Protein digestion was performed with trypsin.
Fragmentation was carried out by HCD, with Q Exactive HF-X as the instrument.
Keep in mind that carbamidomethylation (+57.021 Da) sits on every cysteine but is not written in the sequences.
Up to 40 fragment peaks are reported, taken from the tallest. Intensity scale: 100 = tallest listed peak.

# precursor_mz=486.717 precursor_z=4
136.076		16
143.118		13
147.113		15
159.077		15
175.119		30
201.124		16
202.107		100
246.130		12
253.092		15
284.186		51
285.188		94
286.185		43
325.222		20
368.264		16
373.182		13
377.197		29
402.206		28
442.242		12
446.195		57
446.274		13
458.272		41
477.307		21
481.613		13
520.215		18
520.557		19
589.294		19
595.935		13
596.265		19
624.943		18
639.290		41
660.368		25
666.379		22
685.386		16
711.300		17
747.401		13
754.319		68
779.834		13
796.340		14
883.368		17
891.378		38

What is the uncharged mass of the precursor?
In daltons, 1942.839, from (m/z − 1.00728) × 4.

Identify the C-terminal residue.
R, that is, arginine.

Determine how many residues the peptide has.
Length: 18 residues.

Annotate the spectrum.
- y1 +R, 175.119
- y3 +MA, 377.197
- y5 +FD, 639.290
- y6 +D, 754.319
- y7 +H, 891.378
- y7++, 446.195
- y12++, 711.300
- y13++ +H, 779.834
- y16+++ +GGL, 595.935
- y17+++ +S, 624.943
- b2 +AS, 159.077
- b9, 883.368
- y16+++ isotope, 596.265

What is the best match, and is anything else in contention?
ASGGLHNDMAVHDFDMAR
Est. probability: 0.99

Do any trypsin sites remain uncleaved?
Zero missed sites.

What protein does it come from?
Inositol 2-dehydrogenase (Esi_0022_0162, D8LIK6), residues 167 to 184.

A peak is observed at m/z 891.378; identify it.
The m/z 891.378 peak is y7, meaning the last 7 residues (HDFDMAR), charge 1+.

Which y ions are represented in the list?
y1, y3, y5, y6, y7, y12, y13, y16 and y17.